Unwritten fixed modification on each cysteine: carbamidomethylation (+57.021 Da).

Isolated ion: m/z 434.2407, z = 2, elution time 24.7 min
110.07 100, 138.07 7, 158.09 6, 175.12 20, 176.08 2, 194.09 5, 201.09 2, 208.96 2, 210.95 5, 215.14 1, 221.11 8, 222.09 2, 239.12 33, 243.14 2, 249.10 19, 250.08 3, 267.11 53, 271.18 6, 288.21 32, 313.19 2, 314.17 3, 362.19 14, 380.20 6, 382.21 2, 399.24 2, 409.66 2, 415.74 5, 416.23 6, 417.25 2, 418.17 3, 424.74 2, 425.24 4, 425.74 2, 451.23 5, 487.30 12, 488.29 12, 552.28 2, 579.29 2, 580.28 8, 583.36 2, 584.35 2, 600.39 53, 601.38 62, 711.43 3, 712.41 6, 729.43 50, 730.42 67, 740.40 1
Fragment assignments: [(175.12, "y1"), (288.21, "y2"), (417.25, "y3"), (488.29, "y4"), (601.38, "y5"), (730.42, "y6"), (267.11, "b2"), (380.20, "b3"), (451.23, "b4"), (580.28, "b5"), (158.09, "y1-NH3"), (271.18, "y2-NH3"), (399.24, "y3-H2O"), (584.35, "y5-NH3"), (712.41, "y6-H2O"), (249.10, "b2-H2O"), (362.19, "b3-H2O"), (239.12, "a2"), (552.28, "a5"), (201.09, "int AQ(+0.98)"), (215.14, "int EL-CO"), (243.14, "int EL"), (314.17, "int ELA"), (110.07, "H immonium")]
Candidate: HELAQ(+0.98)LR
Chance of being right: 99%
Lower-ranked matches: none found
Chemical formula: C37H62N12O12
Calculated mass: 866.4610 Da
Precursor mass error: +6.7 ppm
Protein match: Huntingtin-interacting protein 1-related protein (HIP1R, O75146)
Organism: Homo sapiens
Measured neutral mass: 866.467 Da
Order taken from the database: none

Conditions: Source organism: Homo sapiens. enzyme=trypsin. Fragment ions were generated by HCD.